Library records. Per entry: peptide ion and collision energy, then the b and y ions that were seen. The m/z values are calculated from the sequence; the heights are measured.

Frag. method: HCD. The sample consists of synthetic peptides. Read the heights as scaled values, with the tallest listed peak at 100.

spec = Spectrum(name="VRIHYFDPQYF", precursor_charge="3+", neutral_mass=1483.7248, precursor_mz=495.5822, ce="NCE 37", peak_list=[(166.086,92,"y1"),(253.664,6,"b4++"),(256.177,6,"b2"),(329.150,12,"y2"),(335.195,20,"b5++"),(369.261,3,"b3"),(408.729,5,"b6++"),(466.243,100,"b7++"),(506.320,61,"b4"),(669.383,18,"b5"),(816.452,13,"b6"),(931.478,90,"b7"),(1028.531,5,"b8")])

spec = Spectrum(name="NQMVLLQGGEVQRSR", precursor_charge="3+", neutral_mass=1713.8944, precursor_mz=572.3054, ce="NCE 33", peak_list=[(175.119,5,"y1"),(243.109,35,"b2"),(262.151,1,"y2"),(323.193,1,"y5++"),(374.149,13,"b3"),(416.225,2,"y7++"),(444.736,12,"y8++"),(473.218,2,"b4"),(508.765,23,"y9++"),(565.307,42,"y10++"),(621.849,82,"y11++"),(645.379,3,"y5"),(671.383,88,"y12++"),(736.904,100,"y13++"),(800.933,1,"y14++"),(888.465,5,"y8"),(1016.523,3,"y9")])

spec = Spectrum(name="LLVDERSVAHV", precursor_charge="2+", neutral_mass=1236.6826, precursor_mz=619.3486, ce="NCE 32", peak_list=[(118.086,1,"y1"),(227.175,29,"b2"),(255.145,34,"y2"),(326.182,9,"y3"),(326.244,1,"b3"),(334.696,2,"y6++"),(399.217,15,"y7++"),(407.227,1,"b7++"),(441.271,1,"b4"),(456.730,5,"y8++"),(506.265,14,"y9++"),(512.283,2,"y5"),(560.809,22,"b10++"),(562.807,18,"y10++"),(570.313,9,"b5"),(668.384,5,"y6"),(726.414,3,"b6"),(797.426,20,"y7"),(813.446,5,"b7"),(912.453,36,"y8"),(983.552,100,"b9"),(1011.522,45,"y9"),(1120.611,3,"b10"),(1124.606,8,"y10")])

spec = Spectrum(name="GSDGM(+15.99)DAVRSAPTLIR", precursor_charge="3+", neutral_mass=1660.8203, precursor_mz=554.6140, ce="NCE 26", peak_list=[(145.061,14,"b2"),(175.119,3,"y1"),(260.088,3,"b3"),(288.203,1,"y2"),(300.197,19,"y5++"),(317.109,1,"b4"),(335.716,1,"y6++"),(401.287,2,"y3"),(453.193,2,"b9++"),(457.283,11,"y8++"),(464.145,1,"b5"),(496.709,4,"b10++"),(502.335,4,"y4"),(506.817,8,"y9++"),(532.227,5,"b11++"),(542.335,14,"y10++"),(579.172,1,"b6"),(599.388,58,"y5"),(599.849,31,"y11++"),(650.209,1,"b7"),(673.366,15,"y12++"),(701.877,76,"y13++"),(749.277,1,"b8"),(757.457,4,"y7"),(759.391,100,"y14++"),(802.907,1,"y15++"),(1063.447,3,"b11")])

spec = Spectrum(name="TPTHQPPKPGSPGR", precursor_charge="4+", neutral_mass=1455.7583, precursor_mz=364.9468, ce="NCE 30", peak_list=[(165.100,19,"y3++"),(175.119,12,"y1"),(199.108,4,"b2"),(232.140,9,"y2"),(285.653,43,"y6++"),(298.171,6,"y9+++"),(329.193,32,"y3"),(349.701,6,"y7++"),(386.544,7,"y11+++"),(398.227,7,"y8++"),(409.216,5,"b12+++"),(416.225,9,"y4"),(437.214,8,"b4"),(446.754,67,"y9++"),(452.577,15,"y13+++"),(473.247,27,"y5"),(570.299,100,"y6"),(795.447,9,"y8"),(892.500,19,"y9")])

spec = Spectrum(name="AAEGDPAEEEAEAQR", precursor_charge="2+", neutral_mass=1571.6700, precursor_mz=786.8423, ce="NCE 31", peak_list=[(143.081,17,"b2"),(175.119,10,"y1"),(272.124,7,"b3"),(303.178,2,"y2"),(329.146,2,"b4"),(374.215,13,"y3"),(444.173,8,"b5"),(503.257,8,"y4"),(565.260,31,"y10++"),(574.294,15,"y5"),(612.262,3,"b7"),(703.337,15,"y6"),(741.305,2,"b8"),(832.380,24,"y7"),(961.422,21,"y8"),(1032.459,18,"y9"),(1129.512,100,"y10"),(1244.539,6,"y11"),(1301.560,16,"y12"),(1430.603,2,"y13")])

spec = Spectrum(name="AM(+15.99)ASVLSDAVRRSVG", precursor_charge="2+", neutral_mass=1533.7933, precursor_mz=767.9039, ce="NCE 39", peak_list=[(219.080,34,"b2"),(290.117,13,"b3"),(372.727,100,"y7++"),(418.241,13,"y4"),(430.241,10,"y8++"),(530.299,13,"y10++"),(623.349,14,"y12++"),(658.868,22,"y13++"),(744.448,28,"y7"),(946.506,15,"y9"),(1059.591,13,"y10")])

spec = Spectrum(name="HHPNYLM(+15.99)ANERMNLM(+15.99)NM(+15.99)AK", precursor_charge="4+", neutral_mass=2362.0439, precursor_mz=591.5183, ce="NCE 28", peak_list=[(147.113,6,"y1"),(218.150,2,"y2"),(243.614,14,"b4++"),(275.125,47,"b2"),(325.146,44,"b5++"),(370.177,1,"y6++"),(381.688,30,"b6++"),(455.205,31,"b7++"),(479.228,4,"y4"),(486.221,24,"b4"),(490.724,2,"b8++"),(534.568,6,"y13+++"),(570.770,6,"y9++"),(572.263,10,"y14+++"),(626.264,8,"y5"),(635.291,12,"y10++"),(649.284,80,"b5"),(692.312,24,"y11++"),(696.983,11,"y17+++"),(727.831,77,"y12++"),(739.348,5,"y6"),(755.838,5,"b12++"),(762.368,25,"b6"),(801.349,100,"y13++"),(812.859,5,"b13++"),(857.891,14,"y14++"),(869.401,2,"b14++"),(939.422,5,"y15++")])

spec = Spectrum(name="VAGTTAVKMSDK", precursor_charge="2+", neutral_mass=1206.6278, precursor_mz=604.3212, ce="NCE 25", peak_list=[(147.113,33,"y1"),(171.113,40,"b2"),(228.134,11,"b3"),(329.182,12,"b4"),(349.172,11,"y3"),(519.268,100,"y10++"),(554.787,83,"y11++"),(608.307,16,"y5"),(707.376,24,"y6"),(778.413,21,"y7"),(879.460,38,"y8"),(980.508,13,"y9"),(1037.530,45,"y10"),(1061.530,15,"b11")])

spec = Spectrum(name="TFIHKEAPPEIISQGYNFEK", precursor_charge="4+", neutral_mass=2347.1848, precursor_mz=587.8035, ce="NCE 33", peak_list=[(147.113,49,"y1"),(249.123,29,"b2"),(276.155,8,"y2"),(414.224,5,"b7++"),(423.224,16,"y3"),(462.751,13,"b8++"),(499.266,8,"b4"),(511.277,6,"b9++"),(537.267,21,"y4"),(543.267,7,"y9++"),(575.798,100,"b10++"),(632.340,85,"b11++"),(664.330,8,"y11++"),(688.882,12,"b12++"),(757.352,64,"y6"),(761.383,13,"y13++"),(824.938,11,"b15++"),(827.441,17,"b7"),(885.410,13,"y7"),(972.442,36,"y8")])

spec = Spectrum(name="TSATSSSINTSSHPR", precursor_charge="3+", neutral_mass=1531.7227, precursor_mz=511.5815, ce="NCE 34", peak_list=[(175.119,13,"y1"),(189.087,59,"b2"),(248.635,3,"y4++"),(260.124,15,"b3"),(272.172,60,"y2"),(292.151,4,"y5++"),(342.675,4,"y6++"),(361.172,8,"b4"),(399.696,15,"y7++"),(409.231,19,"y3"),(456.238,10,"y8++"),(496.263,28,"y4"),(499.754,16,"y9++"),(543.270,27,"y10++"),(583.295,52,"y5"),(586.786,50,"y11++"),(637.310,46,"y12++"),(672.829,33,"y13++"),(684.342,49,"y6"),(716.345,12,"y14++"),(798.385,100,"y7"),(911.469,23,"y8"),(998.501,17,"y9"),(1085.533,16,"y10"),(1172.565,13,"y11")])

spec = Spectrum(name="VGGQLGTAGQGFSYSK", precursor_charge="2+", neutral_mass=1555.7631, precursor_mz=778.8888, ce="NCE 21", peak_list=[(147.113,6,"y1"),(157.097,4,"b2"),(214.119,3,"b3"),(234.145,20,"y2"),(342.177,39,"b4"),(397.208,11,"y3"),(455.261,43,"b5"),(484.240,24,"y4"),(512.283,11,"b6"),(608.304,7,"y12++"),(613.330,13,"b7"),(631.309,7,"y5"),(672.333,8,"y13++"),(684.367,15,"b8"),(688.330,22,"y6"),(700.844,17,"y14++"),(729.355,10,"y15++"),(816.389,8,"y7"),(869.448,10,"b10"),(873.410,50,"y8"),(944.447,35,"y9"),(1045.495,18,"y10"),(1073.537,7,"b12"),(1102.516,100,"y11"),(1215.600,32,"y12"),(1323.633,4,"b14")])